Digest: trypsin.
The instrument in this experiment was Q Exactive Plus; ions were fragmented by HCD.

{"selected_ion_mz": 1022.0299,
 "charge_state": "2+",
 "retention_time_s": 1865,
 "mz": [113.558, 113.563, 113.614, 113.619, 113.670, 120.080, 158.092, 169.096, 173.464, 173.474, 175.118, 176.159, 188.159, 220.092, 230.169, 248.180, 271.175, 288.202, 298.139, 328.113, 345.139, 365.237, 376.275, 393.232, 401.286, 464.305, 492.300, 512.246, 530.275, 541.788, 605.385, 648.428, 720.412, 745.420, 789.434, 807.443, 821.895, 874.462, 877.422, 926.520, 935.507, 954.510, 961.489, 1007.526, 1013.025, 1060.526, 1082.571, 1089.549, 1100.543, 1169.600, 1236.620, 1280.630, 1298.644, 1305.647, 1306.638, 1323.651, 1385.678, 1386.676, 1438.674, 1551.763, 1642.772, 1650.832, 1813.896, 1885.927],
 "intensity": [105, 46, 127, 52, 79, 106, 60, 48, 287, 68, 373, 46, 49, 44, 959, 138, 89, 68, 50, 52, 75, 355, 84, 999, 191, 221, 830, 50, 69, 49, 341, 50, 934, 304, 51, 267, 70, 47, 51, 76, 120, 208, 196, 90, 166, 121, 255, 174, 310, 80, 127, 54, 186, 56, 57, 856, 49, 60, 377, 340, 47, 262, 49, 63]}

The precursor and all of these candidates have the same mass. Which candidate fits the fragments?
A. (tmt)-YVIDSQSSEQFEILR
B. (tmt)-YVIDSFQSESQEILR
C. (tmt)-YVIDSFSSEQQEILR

B; (tmt)-YVIDSFQSESQEILR. Matched ions (b and y): 15 for A, 23 for B and 17 for C.

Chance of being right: 99%
Fragment matches:
ion	m/z
immonium F	120.080
y1-NH3	158.092
y1	175.118
tag ion	230.169
y2-NH3	271.175
y2	288.202
int QSE	345.139
a1	365.237
b1	393.232
y3	401.286
a2	464.305
b2	492.300
b3	605.385
b4	720.412
y6	745.420
b5-H2O	789.434
b5	807.443
y7	874.462
a6	926.520
b6	954.510
y8	961.489
parent-H2O^2	1013.025
b7	1082.571
y9	1089.549
b8	1169.600
y10	1236.620
b9-H2O	1280.630
b9	1298.644
y11-H2O	1305.647
y11	1323.651
b10	1385.678
b10 M+1	1386.676
y12	1438.674
y13	1551.763
b12	1642.772
y14	1650.832